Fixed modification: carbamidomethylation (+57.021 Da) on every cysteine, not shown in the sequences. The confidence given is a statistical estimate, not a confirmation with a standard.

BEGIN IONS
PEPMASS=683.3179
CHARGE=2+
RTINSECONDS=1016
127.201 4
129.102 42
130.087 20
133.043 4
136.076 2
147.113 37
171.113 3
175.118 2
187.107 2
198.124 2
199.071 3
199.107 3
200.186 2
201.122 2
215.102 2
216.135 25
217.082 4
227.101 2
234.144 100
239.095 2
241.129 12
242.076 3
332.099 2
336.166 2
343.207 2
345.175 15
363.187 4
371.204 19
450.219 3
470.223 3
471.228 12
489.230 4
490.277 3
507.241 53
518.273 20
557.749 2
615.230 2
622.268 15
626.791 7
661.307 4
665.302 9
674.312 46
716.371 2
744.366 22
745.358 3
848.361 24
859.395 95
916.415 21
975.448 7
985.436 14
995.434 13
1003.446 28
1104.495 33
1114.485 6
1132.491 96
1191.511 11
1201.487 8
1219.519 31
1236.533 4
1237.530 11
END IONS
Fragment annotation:
- y1-H2O, 129.102
- y1-NH3, 130.087
- y1, 147.113
- a2, 187.107
- internal-SE-H2O, 199.071
- internal-PE-CO, 199.107
- b2, 215.102
- y2-H2O, 216.135
- internal-SE, 217.082
- internal-PE, 227.101
- y2, 234.144
- a3, 343.207
- y3-H2O, 345.175
- y3, 363.187
- b3, 371.204
- y4, 450.219
- y5-H2O, 489.230
- a4, 490.277
- y5, 507.241
- b4, 518.273
- b10-H2O 2+, 557.749
- y6, 622.268
- y11 2+, 626.791
- precursor-H2O 2+, 674.312
- a6, 716.371
- b6, 744.366
- y8, 848.361
- b7, 859.395
- b8, 916.415
- a9, 975.448
- b9-H2O, 985.436
- y9, 995.434
- b9, 1003.446
- a10, 1104.495
- b10-H2O, 1114.485
- b10, 1132.491
- b11, 1219.519
Peptide call: (+42.01)-ATRFPEDGSESK (prob. 0.99)
PTMs: acetylation on the N-terminus; Elemental formula: C57H88N16O23; Calculated monoisotopic mass: 1364.6208 Da; Precursor error: +0.3 ppm; Backbone bonds with an ion: 10 of 11; Neutral mass: 1364.621 Da; Residues the ladder does not order: P5-E6

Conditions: The proteins underwent trypsin digestion. Acquired with HCD fragmentation.